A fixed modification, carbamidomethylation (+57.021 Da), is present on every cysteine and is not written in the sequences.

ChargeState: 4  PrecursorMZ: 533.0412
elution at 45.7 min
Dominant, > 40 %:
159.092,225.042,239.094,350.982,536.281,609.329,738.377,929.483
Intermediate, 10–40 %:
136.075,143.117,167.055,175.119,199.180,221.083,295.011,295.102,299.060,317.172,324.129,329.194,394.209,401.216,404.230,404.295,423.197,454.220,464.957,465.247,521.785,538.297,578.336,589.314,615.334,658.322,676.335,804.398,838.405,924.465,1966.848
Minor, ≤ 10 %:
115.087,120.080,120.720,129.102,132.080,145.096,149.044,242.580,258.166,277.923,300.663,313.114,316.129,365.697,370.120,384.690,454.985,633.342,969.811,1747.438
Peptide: DAHVLPPAQILGIQSGQGTAR
Confidence: 0.99
Mods: none
Elemental formula: C92H153N29O29
Theoretical neutral mass: 2128.1389 Da
Error: -1.5 ppm
Share of listed intensity explained: 34%
Bond coverage: 14 of 20
Neutral mass: 2128.136 Da
Stretches of unproven order: D1-H3, G12-I13, G16-Q17, G18-A20
Fragment matches: {"175.119": "y1 +R", "404.230": "y4 +GTA", "589.314": "y6 +GQ", "676.335": "y7 +S", "804.398": "y8 +Q", "324.129": "b3 +DAH", "423.197": "b4 +V", "536.281": "b5 +L", "633.342": "b6 +P", "317.172": "b6²⁺", "365.697": "b7²⁺ +P", "401.216": "b8²⁺ +A", "929.483": "b9 +Q", "465.247": "b9²⁺", "521.785": "b10²⁺ +I", "578.336": "b11²⁺ +L", "329.194": "y3-H2O", "658.322": "y7-H2O", "615.334": "b6-H2O", "394.209": "internal PPAQ"}

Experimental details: Sample species: Homo sapiens. Proteolysis: trypsin. The technique used to fragment the peptides was HCD.